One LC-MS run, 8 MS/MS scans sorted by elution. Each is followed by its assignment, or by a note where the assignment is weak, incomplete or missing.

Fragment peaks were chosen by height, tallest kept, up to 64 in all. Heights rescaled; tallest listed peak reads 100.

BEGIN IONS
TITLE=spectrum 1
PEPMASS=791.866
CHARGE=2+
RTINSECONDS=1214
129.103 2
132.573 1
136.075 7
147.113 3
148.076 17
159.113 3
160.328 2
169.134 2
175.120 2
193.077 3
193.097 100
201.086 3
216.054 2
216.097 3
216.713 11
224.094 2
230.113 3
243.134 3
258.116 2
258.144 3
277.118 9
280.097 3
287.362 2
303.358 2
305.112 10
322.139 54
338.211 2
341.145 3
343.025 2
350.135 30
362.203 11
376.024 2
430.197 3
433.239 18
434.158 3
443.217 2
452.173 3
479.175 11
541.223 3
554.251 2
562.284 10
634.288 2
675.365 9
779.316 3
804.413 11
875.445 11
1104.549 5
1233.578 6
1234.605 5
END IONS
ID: (cam)-YEETQAELEASQK 70%
Identified fragments:
y1-H2O 129.103
immonium Y 136.075
y1 147.113
a1 193.097
int(AE) 201.086
int(SQ) 216.097
int(TQ) 230.113
int(EL) 243.134
y2-NH3 258.144
a2 322.139
b2 350.135
y3 362.203
y4 433.239
b3 479.175
y5 562.284
y6 675.365
b6 779.316
y7 804.413
y8 875.445
y10 1104.549
y11 1233.578

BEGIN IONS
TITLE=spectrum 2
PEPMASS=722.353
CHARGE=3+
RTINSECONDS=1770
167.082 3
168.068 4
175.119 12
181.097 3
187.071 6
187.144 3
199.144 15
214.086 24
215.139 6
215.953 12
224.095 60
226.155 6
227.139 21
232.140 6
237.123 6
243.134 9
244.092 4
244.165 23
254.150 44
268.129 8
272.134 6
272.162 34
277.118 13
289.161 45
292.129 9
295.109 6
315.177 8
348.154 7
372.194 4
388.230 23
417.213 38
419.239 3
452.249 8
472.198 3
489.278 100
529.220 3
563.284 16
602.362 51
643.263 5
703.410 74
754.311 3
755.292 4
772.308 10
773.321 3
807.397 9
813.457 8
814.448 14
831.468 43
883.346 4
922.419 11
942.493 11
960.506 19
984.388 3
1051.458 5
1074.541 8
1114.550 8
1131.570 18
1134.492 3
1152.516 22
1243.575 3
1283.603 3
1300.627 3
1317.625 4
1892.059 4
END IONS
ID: (cam)-ITYQPSTGEGNEQTITVGGR 75%
Identified fragments:
y1 175.119
int(GE) 187.071
int(TI-CO) 187.144
int(TI) 215.139
y2 232.140
int(NE) 244.092
a2 244.165
b2-H2O 254.150
y3-NH3 272.134
b2 272.162
y3 289.161
int(YQ) 292.129
y4 388.230
b3-H2O 417.213
y5 489.278
b4 563.284
y6 602.362
y7 703.410
y8-H2O 813.457
y8-NH3 814.448
y8 831.468
y9-H2O 942.493
y9 960.506
y11-NH3 1114.550
y11 1131.570

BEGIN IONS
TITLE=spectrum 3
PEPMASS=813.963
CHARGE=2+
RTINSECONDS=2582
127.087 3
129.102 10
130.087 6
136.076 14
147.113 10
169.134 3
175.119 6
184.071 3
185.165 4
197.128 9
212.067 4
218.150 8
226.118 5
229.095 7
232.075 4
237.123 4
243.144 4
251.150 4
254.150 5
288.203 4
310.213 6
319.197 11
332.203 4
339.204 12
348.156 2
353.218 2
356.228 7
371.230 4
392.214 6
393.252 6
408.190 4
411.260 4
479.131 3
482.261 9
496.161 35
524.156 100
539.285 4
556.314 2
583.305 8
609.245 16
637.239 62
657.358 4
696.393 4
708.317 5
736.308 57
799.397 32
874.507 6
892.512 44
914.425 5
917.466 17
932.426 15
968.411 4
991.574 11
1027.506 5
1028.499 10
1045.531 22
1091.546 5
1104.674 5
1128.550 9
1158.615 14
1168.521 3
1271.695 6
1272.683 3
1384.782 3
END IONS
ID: no reliable match

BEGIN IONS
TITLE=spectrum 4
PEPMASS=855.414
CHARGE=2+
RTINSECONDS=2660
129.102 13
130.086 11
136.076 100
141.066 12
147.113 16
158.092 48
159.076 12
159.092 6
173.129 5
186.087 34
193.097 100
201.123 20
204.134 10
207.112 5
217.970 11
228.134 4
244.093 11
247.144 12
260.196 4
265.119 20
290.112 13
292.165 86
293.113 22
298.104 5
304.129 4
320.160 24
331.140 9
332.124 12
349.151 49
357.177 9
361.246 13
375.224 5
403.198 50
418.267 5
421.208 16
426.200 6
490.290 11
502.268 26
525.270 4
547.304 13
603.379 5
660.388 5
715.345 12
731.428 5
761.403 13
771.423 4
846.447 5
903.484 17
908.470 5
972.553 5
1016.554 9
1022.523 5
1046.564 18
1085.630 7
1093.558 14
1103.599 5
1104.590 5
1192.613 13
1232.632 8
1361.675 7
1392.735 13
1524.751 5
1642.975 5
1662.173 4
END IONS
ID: NAYEESLDQLE(cam)TLK 50%; alternatively NAYEESLD(cam)QLETLK 20%
Localization is not certain.
Identified fragments (first sequence):
y1-H2O 129.102
y1-NH3 130.086
immonium Y 136.076
y1 147.113
a2 158.092
b2 186.087
y2 260.196
b3-H2O 331.140
b3-NH3 332.124
b3 349.151
int(LDQ) 357.177
y3 361.246
y4 547.304
y5 660.388
y6-NH3 771.423
y7 903.484
y8 1016.554
y9 1103.599
y10 1232.632
y11 1361.675
y12 1524.751

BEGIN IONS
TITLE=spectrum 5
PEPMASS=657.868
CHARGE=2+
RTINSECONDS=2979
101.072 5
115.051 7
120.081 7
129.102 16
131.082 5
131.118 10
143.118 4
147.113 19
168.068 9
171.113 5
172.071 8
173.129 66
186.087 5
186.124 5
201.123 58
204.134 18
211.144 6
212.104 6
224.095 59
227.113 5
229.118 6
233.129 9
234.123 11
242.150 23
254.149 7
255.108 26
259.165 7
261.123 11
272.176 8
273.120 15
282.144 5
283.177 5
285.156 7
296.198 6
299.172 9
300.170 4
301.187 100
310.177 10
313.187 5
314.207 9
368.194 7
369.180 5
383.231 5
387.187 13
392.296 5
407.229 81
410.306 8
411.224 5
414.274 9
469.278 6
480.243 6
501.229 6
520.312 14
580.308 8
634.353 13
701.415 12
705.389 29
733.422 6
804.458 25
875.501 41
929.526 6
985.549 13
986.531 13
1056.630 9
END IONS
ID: (carb)-AGTLDLSLSLPGK 85%
Mods: carbamylation on the N-terminus
Source protein: Thrombospondin-1 (Thbs1, P35441)
Residues: 125-137
Identified fragments:
b1 115.051
y1-H2O 129.102
y1 147.113
b2 172.071
y2-H2O 186.124
y2 204.134
b3-H2O 255.108
b3 273.120
y3-H2O 283.177
int(LSL-H2O) 296.198
y3 301.187
int(LSL) 314.207
b4-H2O 368.194
int(GTLD) 387.187
y4 414.274
b5 501.229
y7 701.415
y9 929.526

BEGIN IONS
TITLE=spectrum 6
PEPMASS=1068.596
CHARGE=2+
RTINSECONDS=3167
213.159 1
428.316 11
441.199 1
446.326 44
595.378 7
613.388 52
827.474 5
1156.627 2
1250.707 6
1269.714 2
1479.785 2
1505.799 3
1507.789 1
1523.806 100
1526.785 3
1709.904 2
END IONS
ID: LVITPEVDLSEIPGAQISVR 85%
Mods: none
Source protein: Titin (Ttn, A2ASS6)
Residues: 29346-29365
Identified fragments:
b2 213.159
y8 827.474
y11 1156.627
y12 1269.714
y16 1709.904

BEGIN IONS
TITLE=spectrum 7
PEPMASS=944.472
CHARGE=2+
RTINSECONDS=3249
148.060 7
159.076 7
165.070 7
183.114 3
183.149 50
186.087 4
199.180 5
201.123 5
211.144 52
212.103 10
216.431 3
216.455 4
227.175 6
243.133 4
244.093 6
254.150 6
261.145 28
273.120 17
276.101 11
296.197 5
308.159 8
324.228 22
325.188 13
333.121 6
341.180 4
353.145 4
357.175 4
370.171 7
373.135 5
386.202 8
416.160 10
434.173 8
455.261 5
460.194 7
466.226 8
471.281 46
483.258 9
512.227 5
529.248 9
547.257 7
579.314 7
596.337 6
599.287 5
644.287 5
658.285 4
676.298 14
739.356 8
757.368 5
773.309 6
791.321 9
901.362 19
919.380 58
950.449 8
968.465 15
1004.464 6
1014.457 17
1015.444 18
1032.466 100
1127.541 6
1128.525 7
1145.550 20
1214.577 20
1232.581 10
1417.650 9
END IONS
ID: M(ox)QGTLEDQIISANPLLE 99%
Mods: oxidation on M1
Identified fragments:
y1 148.060
int(GT) 159.076
int(IS-H2O) 183.114
int(PL-CO) 183.149
int(QG) 186.087
int(II-CO) 199.180
int(IS) 201.123
int(PL) 211.144
b2-CH4SO 212.103
int(II) 227.175
y2-H2O 243.133
int(DQ) 244.093
y2 261.145
int(SAN) 273.120
b2 276.101
int(PLL) 324.228
int(NPL) 325.188
b3 333.121
int(DQI) 357.175
b4-CH4SO 370.171
int(EDQ) 373.135
int(ISAN) 386.202
b4-H2O 416.160
b4 434.173
y4 471.281
b5-CH4SO 483.258
b5-H2O 529.248
b5 547.257
b6-H2O 658.285
b6 676.298
b7-H2O 773.309
b7 791.321
b8-H2O 901.362
b8 919.380
b9-CH4SO 968.465
b9-H2O 1014.457
b9-NH3 1015.444
b9 1032.466
b10-H2O 1127.541
b10-NH3 1128.525
b10 1145.550
b11-H2O 1214.577
b11 1232.581
b13 1417.650

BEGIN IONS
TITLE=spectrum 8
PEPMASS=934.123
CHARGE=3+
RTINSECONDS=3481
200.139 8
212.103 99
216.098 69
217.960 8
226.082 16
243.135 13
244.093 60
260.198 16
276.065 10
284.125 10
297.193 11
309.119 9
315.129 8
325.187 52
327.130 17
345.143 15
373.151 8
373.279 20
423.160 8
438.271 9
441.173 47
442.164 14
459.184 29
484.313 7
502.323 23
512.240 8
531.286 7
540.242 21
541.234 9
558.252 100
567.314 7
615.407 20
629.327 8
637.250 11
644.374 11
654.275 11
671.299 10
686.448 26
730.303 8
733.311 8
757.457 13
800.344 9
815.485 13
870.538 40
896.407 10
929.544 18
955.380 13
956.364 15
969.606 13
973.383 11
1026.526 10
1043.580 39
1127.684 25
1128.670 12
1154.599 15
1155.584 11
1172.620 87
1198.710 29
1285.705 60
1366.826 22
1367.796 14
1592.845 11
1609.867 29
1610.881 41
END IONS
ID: (cam)-DATNVGDEGGFAPNILENNEALELLK 75%
Identified fragments:
int(PN) 212.103
a2 216.098
b2-H2O 226.082
int(LE) 243.135
b2 244.093
y2 260.198
int(NEA) 315.129
int(PNI) 325.187
b3-H2O 327.130
b3 345.143
y3 373.279
int(PNIL) 438.271
b4-H2O 441.173
b4-NH3 442.164
b4 459.184
y4-H2O 484.313
y4 502.323
b5-H2O 540.242
b5-NH3 541.234
b5 558.252
int(PNILE) 567.314
y5 615.407
y6 686.448
b7 730.303
y7 815.485
y8 929.544
b10-H2O 955.380
b10-NH3 956.364
b10 973.383
y9 1043.580
y10-H2O 1154.599
y10-NH3 1155.584
y10 1172.620
y11 1285.705
y14-NH3 1592.845
y14 1609.867
y14 isotope 1610.881

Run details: The origin of the sample is Mus musculus. Sample details: strain: C57BL/6; material: knee joint cartilage; health: osteoarthritis (anterior cruciate ligament transection). The protease used was trypsin. Recorded on Q Exactive HF.